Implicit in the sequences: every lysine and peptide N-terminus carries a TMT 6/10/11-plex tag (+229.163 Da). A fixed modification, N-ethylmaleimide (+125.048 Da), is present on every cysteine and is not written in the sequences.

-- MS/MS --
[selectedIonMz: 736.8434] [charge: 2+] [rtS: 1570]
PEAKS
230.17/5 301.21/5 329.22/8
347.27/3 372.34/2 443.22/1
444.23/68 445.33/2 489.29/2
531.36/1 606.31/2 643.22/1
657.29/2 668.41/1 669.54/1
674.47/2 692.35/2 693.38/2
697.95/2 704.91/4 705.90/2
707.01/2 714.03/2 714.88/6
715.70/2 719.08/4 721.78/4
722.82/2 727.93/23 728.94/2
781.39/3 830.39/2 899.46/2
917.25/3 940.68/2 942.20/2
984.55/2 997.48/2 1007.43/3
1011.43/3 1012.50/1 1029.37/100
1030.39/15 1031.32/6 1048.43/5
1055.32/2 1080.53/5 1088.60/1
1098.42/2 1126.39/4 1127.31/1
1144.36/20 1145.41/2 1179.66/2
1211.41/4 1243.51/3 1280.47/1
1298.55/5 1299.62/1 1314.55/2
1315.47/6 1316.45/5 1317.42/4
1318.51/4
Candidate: VDSCASMYSR (confidence 99%)
Mods: only the fixed ones | Precursor error: +5.7 ppm | Source protein: AP-3 complex subunit delta-1 (Ap3d1, O54774) | Protein positions: 1146-1155 | Species: Mus musculus | Order taken from the database: C4-A5
Ion assignments:
942.20	y7
1029.37	y8
1144.36	y9
329.22	b1
444.23	b2
830.39	b5
917.25	b6
1048.43	b7
1211.41	b8
1298.55	b9
1011.43	y8-H2O
1126.39	y9-H2O
301.21	a1
727.93	precursor-H2O^2
445.33	b2+i
1012.50	y8-H2O+i
1145.41	y9+i
1299.62	b9+i

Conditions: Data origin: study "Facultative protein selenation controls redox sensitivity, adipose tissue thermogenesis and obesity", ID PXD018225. In terms of species, the sample is from Mus musculus. The proteins were cleaved with trypsin. Instrument: LTQ Orbitrap Velos, CID. Low-resolution MS/MS; allow 0.5 m/z on fragment masses.